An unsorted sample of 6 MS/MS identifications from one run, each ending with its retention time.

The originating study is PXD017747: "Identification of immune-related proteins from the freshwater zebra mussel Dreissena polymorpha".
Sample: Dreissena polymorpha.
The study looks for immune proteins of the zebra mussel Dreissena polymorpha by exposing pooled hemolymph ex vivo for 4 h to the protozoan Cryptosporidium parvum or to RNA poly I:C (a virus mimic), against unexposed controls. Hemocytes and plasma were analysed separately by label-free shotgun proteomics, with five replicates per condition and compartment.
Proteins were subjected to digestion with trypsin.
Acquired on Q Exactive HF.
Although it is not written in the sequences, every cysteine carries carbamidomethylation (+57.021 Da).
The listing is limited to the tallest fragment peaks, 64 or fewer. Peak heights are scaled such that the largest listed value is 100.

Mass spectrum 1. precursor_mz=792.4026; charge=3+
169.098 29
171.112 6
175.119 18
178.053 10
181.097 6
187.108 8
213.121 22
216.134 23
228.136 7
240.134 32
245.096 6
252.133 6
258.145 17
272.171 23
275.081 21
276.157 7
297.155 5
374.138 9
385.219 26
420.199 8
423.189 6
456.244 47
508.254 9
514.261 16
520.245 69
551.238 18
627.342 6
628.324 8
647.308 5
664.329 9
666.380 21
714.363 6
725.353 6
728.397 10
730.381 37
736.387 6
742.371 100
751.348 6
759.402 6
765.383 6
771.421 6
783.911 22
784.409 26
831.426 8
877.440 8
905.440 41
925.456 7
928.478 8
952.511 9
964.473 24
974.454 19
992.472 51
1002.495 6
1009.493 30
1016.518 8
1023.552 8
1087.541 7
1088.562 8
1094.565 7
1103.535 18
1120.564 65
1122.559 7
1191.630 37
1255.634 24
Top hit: RLDEIDYSKPAAGQTPLPM[+15.9949]EK - secure
Fragment ions:
169.098 29 PA internal
171.112 6 unknown
175.119 18 unknown
178.053 10 unknown
181.097 6 unknown
187.108 8 unknown
213.121 22 unknown
216.134 23 SK internal
228.136 7 unknown
240.134 32 PAA internal
245.096 6 PM[+15.9949] internal
252.133 6 unknown
258.145 17 y2-H2O
272.171 23 unknown
275.081 21 unknown
276.157 7 y2
297.155 5 PAAG internal
374.138 9 PM[+15.9949]E internal
385.219 26 b3
420.199 8 unknown
423.189 6 y3
456.244 47 y4-CH4SO
508.254 9 unknown
514.261 16 b4
520.245 69 y4
551.238 18 unknown
627.342 6 b5
628.324 8 y12(2+)
647.308 5 unknown
664.329 9 y18(3+)
666.380 21 y6-CH4SO
714.363 6 unknown
725.353 6 b6-NH3
728.397 10 unknown
730.381 37 y6
736.387 6 unknown
742.371 100 b6
751.348 6 unknown
759.402 6 unknown
765.383 6 unknown
771.421 6 unknown
783.911 22 unknown
784.409 26 unknown
831.426 8 y7
877.440 8 a7
905.440 41 b7
925.456 7 unknown
928.478 8 b17(2+)
952.511 9 y9-CH4SO
964.473 24 a8
974.454 19 b8-H2O
992.472 51 b8
1002.495 6 unknown
1009.493 30 unknown
1016.518 8 y9
1023.552 8 y10-CH4SO
1087.541 7 y10
1088.562 8 unknown
1094.565 7 unknown
1103.535 18 b9-NH3
1120.564 65 b9
1122.559 7 unknown
1191.630 37 y12-CH4SO
1255.634 24 y12
Eluted at 43.6 min

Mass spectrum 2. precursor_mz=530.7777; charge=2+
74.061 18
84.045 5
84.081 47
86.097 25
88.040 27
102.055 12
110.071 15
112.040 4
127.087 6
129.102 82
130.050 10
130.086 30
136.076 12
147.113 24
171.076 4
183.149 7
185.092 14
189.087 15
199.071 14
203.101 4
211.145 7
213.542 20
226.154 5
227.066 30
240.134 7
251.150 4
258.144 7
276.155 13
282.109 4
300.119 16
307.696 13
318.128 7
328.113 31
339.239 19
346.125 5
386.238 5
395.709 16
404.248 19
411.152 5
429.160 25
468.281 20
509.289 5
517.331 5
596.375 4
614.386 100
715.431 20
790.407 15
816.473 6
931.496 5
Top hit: [+42.0106]-SDTTPLKEK - secure
Fragment ions:
74.061 18 imm T
84.045 5 imm E-H2O
84.081 47 imm K-NH3
86.097 25 imm L/I
88.040 27 imm D
102.055 12 a1
110.071 15 unknown
112.040 4 unknown
127.087 6 unknown
129.102 82 y1-H2O
130.050 10 b1
130.086 30 y1-NH3
136.076 12 unknown
147.113 24 y1
171.076 4 unknown
183.149 7 PL-CO internal
185.092 14 TT-H2O internal
189.087 15 unknown
199.071 14 unknown
203.101 4 TT internal
211.145 7 PL internal
213.542 20 unknown
226.154 5 unknown
227.066 30 b2-H2O
240.134 7 unknown
251.150 4 unknown
258.144 7 y2-H2O
276.155 13 y2
282.109 4 unknown
300.119 16 unknown
307.696 13 y5(2+)
318.128 7 a3
328.113 31 b3-H2O
339.239 19 PLK internal
346.125 5 b3
386.238 5 y3-H2O
395.709 16 unknown
404.248 19 y3
411.152 5 unknown
429.160 25 b4-H2O
468.281 20 PLKE internal
509.289 5 unknown
517.331 5 y4
596.375 4 y5-H2O
614.386 100 y5
715.431 20 y6
790.407 15 unknown
816.473 6 y7
931.496 5 y8
Eluted at 25.2 min

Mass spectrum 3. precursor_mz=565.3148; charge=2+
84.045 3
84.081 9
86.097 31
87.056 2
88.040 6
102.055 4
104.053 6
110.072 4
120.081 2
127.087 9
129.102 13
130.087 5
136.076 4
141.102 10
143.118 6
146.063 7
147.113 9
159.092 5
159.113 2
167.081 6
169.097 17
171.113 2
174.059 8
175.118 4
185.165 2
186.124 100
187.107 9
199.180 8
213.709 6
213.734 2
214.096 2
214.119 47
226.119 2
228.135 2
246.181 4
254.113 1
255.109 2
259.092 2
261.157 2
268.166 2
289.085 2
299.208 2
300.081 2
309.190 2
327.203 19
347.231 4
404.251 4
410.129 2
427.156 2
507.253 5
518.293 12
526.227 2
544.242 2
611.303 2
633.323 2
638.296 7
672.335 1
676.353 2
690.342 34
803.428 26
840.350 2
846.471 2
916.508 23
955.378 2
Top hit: NVLIGDNGTVK - secure
Fragment ions:
84.045 3 unknown
84.081 9 imm K-NH3
86.097 31 imm L/I
87.056 2 a1
88.040 6 imm D
102.055 4 unknown
104.053 6 unknown
110.072 4 unknown
120.081 2 unknown
127.087 9 unknown
129.102 13 y1-H2O
130.087 5 y1-NH3
136.076 4 unknown
141.102 10 unknown
143.118 6 IG-CO internal
146.063 7 unknown
147.113 9 y1
159.092 5 unknown
159.113 2 unknown
167.081 6 unknown
169.097 17 unknown
171.113 2 IG internal
174.059 8 unknown
175.118 4 unknown
185.165 2 unknown
186.124 100 a2
187.107 9 unknown
199.180 8 unknown
213.709 6 unknown
213.734 2 unknown
214.096 2 unknown
214.119 47 b2
226.119 2 unknown
228.135 2 unknown
246.181 4 y2
254.113 1 unknown
255.109 2 unknown
259.092 2 unknown
261.157 2 unknown
268.166 2 unknown
289.085 2 unknown
299.208 2 a3
300.081 2 unknown
309.190 2 b3-H2O
327.203 19 b3
347.231 4 y3
404.251 4 y4
410.129 2 unknown
427.156 2 unknown
507.253 5 unknown
518.293 12 y5
526.227 2 unknown
544.242 2 unknown
611.303 2 unknown
633.323 2 y6
638.296 7 unknown
672.335 1 y7-H2O
676.353 2 unknown
690.342 34 y7
803.428 26 y8
840.350 2 unknown
846.471 2 unknown
916.508 23 y9
955.378 2 unknown
Eluted at 40.2 min

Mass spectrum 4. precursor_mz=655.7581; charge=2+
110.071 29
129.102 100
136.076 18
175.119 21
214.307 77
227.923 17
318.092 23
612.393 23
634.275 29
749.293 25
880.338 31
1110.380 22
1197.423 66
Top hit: ISDDMDNACNR - secure
Fragment ions:
110.071 29 unknown
129.102 100 unknown
136.076 18 unknown
175.119 21 y1
214.307 77 unknown
227.923 17 unknown
318.092 23 SDD internal
612.393 23 unknown
634.275 29 y5
749.293 25 y6
880.338 31 y7
1110.380 22 y9
1197.423 66 y10
Eluted at 24.5 min

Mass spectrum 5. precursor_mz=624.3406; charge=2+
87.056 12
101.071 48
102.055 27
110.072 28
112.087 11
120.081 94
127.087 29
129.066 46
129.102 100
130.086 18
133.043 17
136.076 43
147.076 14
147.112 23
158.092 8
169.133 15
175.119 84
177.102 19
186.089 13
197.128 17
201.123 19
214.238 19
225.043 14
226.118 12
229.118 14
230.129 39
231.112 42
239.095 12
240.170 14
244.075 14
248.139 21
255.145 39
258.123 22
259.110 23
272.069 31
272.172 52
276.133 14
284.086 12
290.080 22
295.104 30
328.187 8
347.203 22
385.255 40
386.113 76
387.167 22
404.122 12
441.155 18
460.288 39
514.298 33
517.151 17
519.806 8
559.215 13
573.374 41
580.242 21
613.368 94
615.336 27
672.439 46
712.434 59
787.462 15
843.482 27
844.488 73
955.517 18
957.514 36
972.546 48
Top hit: QFQGDVILTAR - secure
Fragment ions:
87.056 12 unknown
101.071 48 a1
102.055 27 unknown
110.072 28 unknown
112.087 11 imm R-NH3
120.081 94 imm F
127.087 29 unknown
129.066 46 unknown
129.102 100 unknown
130.086 18 unknown
133.043 17 unknown
136.076 43 unknown
147.076 14 unknown
147.112 23 unknown
158.092 8 y1-NH3
169.133 15 unknown
175.119 84 y1
177.102 19 unknown
186.089 13 unknown
197.128 17 unknown
201.123 19 unknown
214.238 19 unknown
225.043 14 unknown
226.118 12 unknown
229.118 14 unknown
230.129 39 unknown
231.112 42 unknown
239.095 12 unknown
240.170 14 unknown
244.075 14 unknown
248.139 21 a2
255.145 39 unknown
258.123 22 b2-H2O
259.110 23 b2-NH3
272.069 31 unknown
272.172 52 unknown
276.133 14 b2
284.086 12 unknown
290.080 22 unknown
295.104 30 unknown
328.187 8 DVI internal
347.203 22 y3
385.255 40 unknown
386.113 76 unknown
387.167 22 b3-NH3
404.122 12 unknown
441.155 18 unknown
460.288 39 y4
514.298 33 unknown
517.151 17 unknown
519.806 8 unknown
559.215 13 b5-NH3
573.374 41 y5
580.242 21 unknown
613.368 94 unknown
615.336 27 precursor-H2O(2+)
672.439 46 y6
712.434 59 unknown
787.462 15 y7
843.482 27 unknown
844.488 73 y8
955.517 18 y9-NH3
957.514 36 unknown
972.546 48 y9
Looks chimeric with: ECNMVVEIPR, 2+, precursor 623.80. Ions: 272.172 [y2], 290.080 [b2], 385.255 [y3], 404.122 [b3], 514.298 [y4], 613.368 [y5], 712.434 [y6], 957.514 [y8]
Eluted at 54.6 min

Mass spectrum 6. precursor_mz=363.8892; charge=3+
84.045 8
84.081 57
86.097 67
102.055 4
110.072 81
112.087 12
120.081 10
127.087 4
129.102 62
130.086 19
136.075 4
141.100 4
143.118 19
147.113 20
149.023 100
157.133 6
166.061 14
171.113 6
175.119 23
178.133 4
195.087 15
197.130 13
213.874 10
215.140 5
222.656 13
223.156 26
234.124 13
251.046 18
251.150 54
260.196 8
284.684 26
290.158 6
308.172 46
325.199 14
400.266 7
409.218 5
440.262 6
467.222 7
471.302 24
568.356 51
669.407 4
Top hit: LHGITPARPK - secure
Fragment ions:
84.045 8 unknown
84.081 57 imm K-NH3
86.097 67 imm L/I
102.055 4 unknown
110.072 81 imm H
112.087 12 imm R-NH3
120.081 10 unknown
127.087 4 unknown
129.102 62 y1-H2O
130.086 19 y1-NH3
136.075 4 unknown
141.100 4 unknown
143.118 19 GI-CO internal
147.113 20 y1
149.023 100 unknown
157.133 6 unknown
166.061 14 unknown
171.113 6 GI internal
175.119 23 unknown
178.133 4 unknown
195.087 15 HG internal
197.130 13 IT-H2O internal
213.874 10 unknown
215.140 5 IT internal
222.656 13 unknown
223.156 26 a2
234.124 13 unknown
251.046 18 unknown
251.150 54 b2
260.196 8 unknown
284.684 26 y5(2+)
290.158 6 b3-H2O
308.172 46 b3
325.199 14 PAR internal
400.266 7 y3
409.218 5 HGIT internal
440.262 6 unknown
467.222 7 unknown
471.302 24 y4
568.356 51 y5
669.407 4 y6
Eluted at 16.8 min